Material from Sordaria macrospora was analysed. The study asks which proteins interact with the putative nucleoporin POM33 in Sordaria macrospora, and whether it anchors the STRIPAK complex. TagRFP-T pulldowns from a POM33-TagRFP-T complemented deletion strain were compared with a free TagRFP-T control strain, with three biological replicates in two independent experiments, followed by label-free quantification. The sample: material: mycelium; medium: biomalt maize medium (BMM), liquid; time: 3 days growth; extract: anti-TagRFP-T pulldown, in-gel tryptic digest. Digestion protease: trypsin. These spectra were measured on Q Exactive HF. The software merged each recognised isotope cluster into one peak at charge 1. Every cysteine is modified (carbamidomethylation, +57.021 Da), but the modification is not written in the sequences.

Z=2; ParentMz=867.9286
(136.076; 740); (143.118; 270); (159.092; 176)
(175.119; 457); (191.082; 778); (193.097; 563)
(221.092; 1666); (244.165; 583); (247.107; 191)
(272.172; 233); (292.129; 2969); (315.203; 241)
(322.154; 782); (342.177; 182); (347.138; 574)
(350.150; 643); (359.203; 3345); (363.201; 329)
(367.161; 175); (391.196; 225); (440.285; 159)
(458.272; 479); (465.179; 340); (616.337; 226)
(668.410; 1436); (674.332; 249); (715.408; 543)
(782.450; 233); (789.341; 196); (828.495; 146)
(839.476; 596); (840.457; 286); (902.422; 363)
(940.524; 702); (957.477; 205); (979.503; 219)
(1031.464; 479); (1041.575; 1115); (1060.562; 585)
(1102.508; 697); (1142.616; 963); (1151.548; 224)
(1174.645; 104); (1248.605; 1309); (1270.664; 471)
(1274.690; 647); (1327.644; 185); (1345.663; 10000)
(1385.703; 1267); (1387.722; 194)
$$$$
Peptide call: YWDQTTTGNPIVPSR
Certainty: very strong
Mods: none
Elemental formula: C77H115N21O25
Theoretical neutral mass: 1733.8373 Da
Share of listed intensity explained: 35%
Cleavages seen: 11 of 14
Source protein: Thioredoxin domain-containing protein (SMACR_01003, A0A8S8ZHF7)
Taxon: Sordaria macrospora
Annotated peaks:
  359.20 y3
  668.41 y6
  1385.70 y13
  1041.58 y10
  1142.62 y11
  322.15 a2
  136.08 imm(Y)
  940.52 y9
  350.15 b2
  839.48 y8
  458.27 y4
  1270.66 y12
  175.12 y1
  465.18 b3
  782.45 y7
  342.18 y3-17
  159.09 imm(W)